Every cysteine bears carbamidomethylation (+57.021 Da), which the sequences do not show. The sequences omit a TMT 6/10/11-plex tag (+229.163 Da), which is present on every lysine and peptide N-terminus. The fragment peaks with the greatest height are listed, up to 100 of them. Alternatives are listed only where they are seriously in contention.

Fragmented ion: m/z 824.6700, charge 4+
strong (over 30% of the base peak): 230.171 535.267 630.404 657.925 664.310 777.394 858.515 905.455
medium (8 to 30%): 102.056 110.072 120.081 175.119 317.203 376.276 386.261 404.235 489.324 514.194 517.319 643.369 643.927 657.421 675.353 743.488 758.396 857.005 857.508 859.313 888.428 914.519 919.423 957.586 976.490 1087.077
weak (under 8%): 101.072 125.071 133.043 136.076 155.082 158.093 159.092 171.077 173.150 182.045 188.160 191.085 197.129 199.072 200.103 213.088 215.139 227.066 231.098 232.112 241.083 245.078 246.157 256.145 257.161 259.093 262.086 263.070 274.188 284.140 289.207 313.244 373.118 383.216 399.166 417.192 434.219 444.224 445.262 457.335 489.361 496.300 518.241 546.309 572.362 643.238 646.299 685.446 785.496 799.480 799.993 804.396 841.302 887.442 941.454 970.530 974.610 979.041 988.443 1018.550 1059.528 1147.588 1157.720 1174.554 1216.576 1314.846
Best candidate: SSILLDVKPWDDETDM(+15.99)AQLETCVR
Match confidence: 0.99
Mass error: -0.3 ppm
Explained intensity: 72%
Source protein: Elongation factor 1-delta (Eef1d, P57776)
Taxon: Mus musculus
Interpreted peaks:
| m/z | ion |
|---|---|
| 175.119 | y1 |
| 274.188 | y2 |
| 434.219 | y3 |
| 535.267 | y4 |
| 664.310 | y5 |
| 777.394 | y6 |
| 905.455 | y7 |
| 976.490 | y8 |
| 317.203 | b1 |
| 404.235 | b2 |
| 517.319 | b3 |
| 630.404 | b4 |
| 743.488 | b5 |
| 858.515 | b6 |
| 957.586 | b7 |
| 1314.846 | b8 |
| 657.925 | b8^2 |
| 857.005 | b11^2 |
| 914.519 | b12^2 |
| 979.041 | b13^2 |
| 1087.077 | b15^2 |
| 158.093 | y1-NH3 |
| 257.161 | y2-NH3 |
| 417.192 | y3-NH3 |
| 518.241 | y4-NH3 |
| 646.299 | y5-H2O |
| 887.442 | y7-H2O |
| 888.428 | y7-NH3 |
| 444.224 | y7-H2O^2 |
| 1059.528 | y9-CH4SO |
| 1174.554 | y10-CH4SO |
| 970.530 | b13-NH3^2 |
| 289.207 | a1 |
| 489.324 | a3 |
| 200.103 | internal-AQ |
| 213.088 | internal-ET-H2O |
| 227.066 | internal-DE-H2O |
| 231.098 | internal-ET |
| 245.078 | internal-DE |
| 256.145 | internal-PW-CO |
| 262.086 | internal-TC |
| 263.070 | internal-DM(+15.99) |
| 284.140 | internal-PW |
| 399.166 | internal-PWD |
| 457.335 | internal-VK |
| 514.194 | internal-PWDD |
| 572.362 | internal-DVK |
| 643.238 | internal-PWDDE |
| 685.446 | internal-LDVK |
| 101.072 | Q immonium |
| 102.056 | E immonium |
| 133.043 | C(cam) immonium |
| 159.092 | W immonium |
| 230.171 | whole tag |
| 857.508 | b11^2 isotope |

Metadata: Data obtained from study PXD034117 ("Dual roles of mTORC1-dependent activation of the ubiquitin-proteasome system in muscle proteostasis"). Organism(s): Mus musculus. Recorded for this sample: material: skeletal muscle. Digestion of the proteins employed trypsin. Acquisition instrument: Q Exactive HF.